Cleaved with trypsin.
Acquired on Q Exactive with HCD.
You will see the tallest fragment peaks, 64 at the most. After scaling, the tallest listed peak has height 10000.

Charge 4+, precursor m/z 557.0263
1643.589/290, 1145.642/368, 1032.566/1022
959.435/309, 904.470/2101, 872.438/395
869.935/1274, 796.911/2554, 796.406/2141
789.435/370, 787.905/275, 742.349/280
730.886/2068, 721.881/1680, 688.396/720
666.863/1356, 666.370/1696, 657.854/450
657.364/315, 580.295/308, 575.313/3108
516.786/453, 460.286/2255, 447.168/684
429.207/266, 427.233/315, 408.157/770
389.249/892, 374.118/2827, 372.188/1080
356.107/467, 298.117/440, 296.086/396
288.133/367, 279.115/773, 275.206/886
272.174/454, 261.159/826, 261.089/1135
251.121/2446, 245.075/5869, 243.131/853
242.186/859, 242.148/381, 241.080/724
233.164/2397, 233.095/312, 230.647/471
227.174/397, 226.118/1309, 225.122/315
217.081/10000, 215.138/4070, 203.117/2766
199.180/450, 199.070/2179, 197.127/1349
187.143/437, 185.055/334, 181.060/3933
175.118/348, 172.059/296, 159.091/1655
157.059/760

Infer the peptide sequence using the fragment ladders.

A precursor at m/z 557.0263 with charge 4+ means a neutral mass of 2224.076 Da.

With water plus a proton (19.018) as the starting point, the y ladder from the C-terminus reads:
y2 275.206: +256.188 = perhaps K + K
y3 389.249: +114.043 = N
y4 460.286: +71.037 = A
y5 575.313: +115.027 = D
y6 688.396: +113.083 = L/I
y7 789.435: +101.039 = T
y8 904.470: +115.035 = D
y9 1032.566: +128.096 = K
y10 1145.642: +113.076 = L/I
What remains between the final y ion and the whole peptide (MH+)? 1079.44 = a stretch of undetermined residues

b series (read from the N-terminus; start 1.007, a proton):
b2 245.075: +244.068 = a mass that would fit D + E
b3 374.118: +129.043 = E

Joining the ladders at b 374.118 and y 1145.642: 706.33 = a stretch of undetermined residues

These singly charged ions give only part of the sequence: [244.068]E[706.33]LKDTLDAN[256.188]. L stands for leucine or isoleucine, which have the same mass.

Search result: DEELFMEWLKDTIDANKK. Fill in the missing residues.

DE weighs 244.070, for the gap of 244.068.
LFMEW weighs 706.315, for the gap of 706.33.
KK weighs 256.190, for the gap of 256.188.
The peptide's calculated mass is 2224.072 Da.

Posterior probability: 99%
Peak labels: 159.091 [imm(W)]; 187.143 [int(TI-CO)]; 197.127 [int(TI-H2O)]; 215.138 [int(TI)]; 217.081 [a2]; 225.122 [int(EL-H2O)]; 230.647 [y4++]; 233.095 [int(ME-CO)]; 233.164 [int(LF-CO)]; 242.186 [int(LK)]; 243.131 [int(EL)]; 245.075 [b2]; 251.121 [int(FM-CO)]; 261.089 [int(ME)]; 261.159 [int(LF)]; 275.206 [y2]; 279.115 [int(FM)]; 356.107 [b3-H2O]; 374.118 [b3]; 389.249 [y3]; 408.157 [int(FME)]; 429.207 [int(DANK)]; 447.168 [int(MEW)]; 460.286 [y4]; 516.786 [y9++]; 575.313 [y5]; 580.295 [y14+++]; 657.364 [y11-H2O++]; 657.854 [y11-NH3++]; 666.370 [y11++]; 688.396 [y6]; 721.881 [y12-H2O++]; 730.886 [y12++]; 789.435 [y7]; 796.406 [y13++]; 796.911 [y13++ M+1]; 869.935 [y14++]; 904.470 [y8]; 1032.566 [y9]; 1145.642 [y10]